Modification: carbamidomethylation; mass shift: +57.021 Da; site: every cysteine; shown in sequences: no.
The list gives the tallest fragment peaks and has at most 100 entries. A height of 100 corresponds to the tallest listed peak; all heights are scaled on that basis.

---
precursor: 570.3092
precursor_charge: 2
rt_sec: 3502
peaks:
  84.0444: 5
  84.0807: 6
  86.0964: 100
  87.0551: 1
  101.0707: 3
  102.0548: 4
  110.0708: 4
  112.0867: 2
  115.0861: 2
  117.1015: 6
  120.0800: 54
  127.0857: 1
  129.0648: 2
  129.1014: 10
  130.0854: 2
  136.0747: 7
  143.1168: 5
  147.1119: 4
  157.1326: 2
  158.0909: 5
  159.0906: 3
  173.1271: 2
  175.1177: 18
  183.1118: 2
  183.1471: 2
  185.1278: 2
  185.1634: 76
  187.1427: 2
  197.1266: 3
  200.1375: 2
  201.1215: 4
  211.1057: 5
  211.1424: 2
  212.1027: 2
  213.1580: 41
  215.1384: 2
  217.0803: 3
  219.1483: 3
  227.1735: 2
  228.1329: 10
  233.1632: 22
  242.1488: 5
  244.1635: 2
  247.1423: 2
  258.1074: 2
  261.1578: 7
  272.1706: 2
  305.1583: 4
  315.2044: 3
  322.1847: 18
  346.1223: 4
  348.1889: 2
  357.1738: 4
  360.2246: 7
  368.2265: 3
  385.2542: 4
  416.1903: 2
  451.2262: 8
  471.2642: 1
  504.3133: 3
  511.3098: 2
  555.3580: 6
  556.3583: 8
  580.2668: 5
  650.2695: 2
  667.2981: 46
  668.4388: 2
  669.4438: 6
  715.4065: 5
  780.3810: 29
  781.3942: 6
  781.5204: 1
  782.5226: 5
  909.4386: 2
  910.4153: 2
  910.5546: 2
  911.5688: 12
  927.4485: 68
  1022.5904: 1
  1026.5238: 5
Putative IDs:
- LVFLSEEFR | 99%
Formula: C54H82N12O15; Calculated mass: 1138.6023 Da; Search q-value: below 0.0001; Observed mass: 1138.604 Da; Residues the ladder does not order: none
Marked peaks:
175.1177 y1
322.1847 y2
451.2262 y3
580.2668 y4
667.2981 y5
780.3810 y6
927.4485 y7
1026.5238 y8
213.1580 b2
360.2246 b3
158.0909 y1-NH3
305.1583 y2-NH3
650.2695 y5-NH3
909.4386 y7-H2O
910.4153 y7-NH3
185.1634 a2
173.1271 internal LS-CO
183.1118 internal LS-H2O
201.1215 internal LS
217.0803 internal SE
219.1483 internal VF-CO
233.1632 internal FL-CO
247.1423 internal VF
261.1578 internal FL
346.1223 internal SEE
348.1889 internal FLS
84.0444 imm E-H2O
86.0964 imm L/I
102.0548 imm E
112.0867 imm R-NH3
120.0800 imm F
Looks chimeric with: VQELLGIPIR (2+), giving b2 228.1329, b3 357.1738, y3 385.2542, y5 555.3580, y6 668.4388, y7 781.5204

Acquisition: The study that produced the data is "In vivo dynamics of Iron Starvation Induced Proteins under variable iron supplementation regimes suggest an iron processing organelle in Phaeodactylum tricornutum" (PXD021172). Taxonomy: Phaeodactylum tricornutum. Sample details: material: cells. Digestion protease: trypsin. The instrument used was Q Exactive Plus.